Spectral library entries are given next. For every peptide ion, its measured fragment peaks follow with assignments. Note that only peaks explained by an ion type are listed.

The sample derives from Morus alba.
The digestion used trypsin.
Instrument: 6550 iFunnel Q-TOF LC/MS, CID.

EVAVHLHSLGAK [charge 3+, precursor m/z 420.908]
<72.081, 176> imm. V
<86.096, 307> imm. L/I
<110.071, 97> imm. H
<129.104, 38> y1-H2O
<147.113, 155> y1
<201.123, 130> a2
<229.121, 36> b2
<275.171, 62> y3
<344.871, 42> y10(3+)
<363.221, 62> y7(2+)
<399.230, 47> b4
<414.904, 999> prec-H2O(3+)
<422.736, 59> y8-H2O(2+)
<431.746, 91> y8(2+)
<472.772, 47> y9-NH3(2+)
<475.293, 50> y5
<481.277, 122> y9(2+)
<513.279, 39> b10-H2O(2+)
<513.779, 42> b10-H2O(2+) iso1
<516.801, 235> y10(2+)
<566.335, 34> y11(2+)
<725.437, 68> y7
Certainty: 99%